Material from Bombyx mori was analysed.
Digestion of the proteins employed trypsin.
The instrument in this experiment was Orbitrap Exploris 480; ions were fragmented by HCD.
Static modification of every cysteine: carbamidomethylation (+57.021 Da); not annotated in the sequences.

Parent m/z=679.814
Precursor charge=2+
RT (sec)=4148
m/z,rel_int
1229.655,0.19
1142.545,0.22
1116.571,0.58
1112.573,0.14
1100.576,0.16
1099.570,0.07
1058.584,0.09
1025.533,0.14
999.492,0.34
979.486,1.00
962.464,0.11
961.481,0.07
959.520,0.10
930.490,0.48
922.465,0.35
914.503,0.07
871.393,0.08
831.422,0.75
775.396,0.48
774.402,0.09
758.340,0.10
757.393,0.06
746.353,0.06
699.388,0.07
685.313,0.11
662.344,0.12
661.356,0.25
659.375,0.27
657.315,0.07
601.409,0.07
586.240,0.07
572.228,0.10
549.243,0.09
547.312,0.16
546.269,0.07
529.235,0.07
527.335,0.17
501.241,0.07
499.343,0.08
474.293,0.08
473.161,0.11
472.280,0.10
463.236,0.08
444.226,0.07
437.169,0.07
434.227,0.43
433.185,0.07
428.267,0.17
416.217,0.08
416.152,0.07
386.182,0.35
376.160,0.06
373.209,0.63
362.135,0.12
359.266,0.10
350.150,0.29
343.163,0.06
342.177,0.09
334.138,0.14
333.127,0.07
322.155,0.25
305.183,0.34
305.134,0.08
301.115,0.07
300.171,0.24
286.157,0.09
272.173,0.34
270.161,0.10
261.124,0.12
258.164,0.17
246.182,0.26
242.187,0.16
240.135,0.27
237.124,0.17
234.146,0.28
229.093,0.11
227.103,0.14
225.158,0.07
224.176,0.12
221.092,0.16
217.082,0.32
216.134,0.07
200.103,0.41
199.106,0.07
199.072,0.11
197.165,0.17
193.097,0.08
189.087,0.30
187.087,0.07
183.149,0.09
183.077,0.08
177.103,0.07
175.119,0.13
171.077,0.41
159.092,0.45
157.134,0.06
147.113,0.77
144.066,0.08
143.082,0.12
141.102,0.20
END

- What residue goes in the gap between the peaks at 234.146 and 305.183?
  Gap 71.037: alanine (A), residue mass 71.037.

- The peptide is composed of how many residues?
  Residue count: 12.

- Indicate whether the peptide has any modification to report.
  Yes - deamidation on N1.

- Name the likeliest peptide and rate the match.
  N[Deamidated]TYGFNNIEASK 0.98

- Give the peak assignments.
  [(147.11, "y1"), (234.15, "y2"), (305.18, "y3"), (434.23, "y4"), (547.31, "y5"), (661.36, "y6"), (775.40, "y7"), (922.47, "y8"), (979.49, "y9"), (1142.55, "y10"), (217.08, "b2"), (437.17, "b4"), (216.13, "y2-H2O"), (416.22, "y4-H2O"), (757.39, "y7-H2O"), (961.48, "y9-H2O"), (962.46, "y9-NH3"), (199.07, "b2-H2O"), (362.14, "b3-H2O"), (189.09, "a2"), (342.18, "internal NNI"), (376.16, "internal FNN"), (433.19, "internal GFNN")]

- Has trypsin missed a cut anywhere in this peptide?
  No, none.

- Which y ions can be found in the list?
  y1, y2, y3, y4, y5, y6, y7, y8, y9 and y10.

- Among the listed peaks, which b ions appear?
  b2 and b4.

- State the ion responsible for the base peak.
  The peak at m/z 979.486 comes from y9, that is, the last 9 residues (GFNNIEASK), charge 1+.